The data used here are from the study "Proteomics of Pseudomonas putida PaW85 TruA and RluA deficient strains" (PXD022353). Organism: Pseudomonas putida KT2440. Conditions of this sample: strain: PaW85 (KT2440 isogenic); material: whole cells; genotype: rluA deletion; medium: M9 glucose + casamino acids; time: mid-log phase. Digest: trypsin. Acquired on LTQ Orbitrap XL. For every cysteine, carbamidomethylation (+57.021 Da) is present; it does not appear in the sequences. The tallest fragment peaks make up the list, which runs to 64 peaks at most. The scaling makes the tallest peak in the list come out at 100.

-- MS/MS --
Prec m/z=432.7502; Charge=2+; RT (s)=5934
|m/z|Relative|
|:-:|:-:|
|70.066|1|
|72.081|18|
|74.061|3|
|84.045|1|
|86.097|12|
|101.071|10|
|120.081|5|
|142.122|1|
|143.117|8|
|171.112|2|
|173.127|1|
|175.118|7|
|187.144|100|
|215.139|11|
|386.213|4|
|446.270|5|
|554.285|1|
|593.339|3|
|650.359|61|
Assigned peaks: y1+ (175.118) | y4+ (446.270) | y5+ (593.339) | y6+ (650.359) | b2+ (215.139) | a1+ (74.061) | a2+ (187.144) | internal IG-CO (143.117) | internal IG (171.112) | immonium V (72.081) | immonium L/I (86.097) | immonium F (120.081)
Assignment: TIGFATVR
Probability: 95%
Modifications: none
Elemental formula: C39H65N11O11
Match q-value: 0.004
Protein's organism: Pseudomonas putida
Measured neutral mass: 863.486 Da
Order not fixed by the main ion series: T1-I2, A5-V7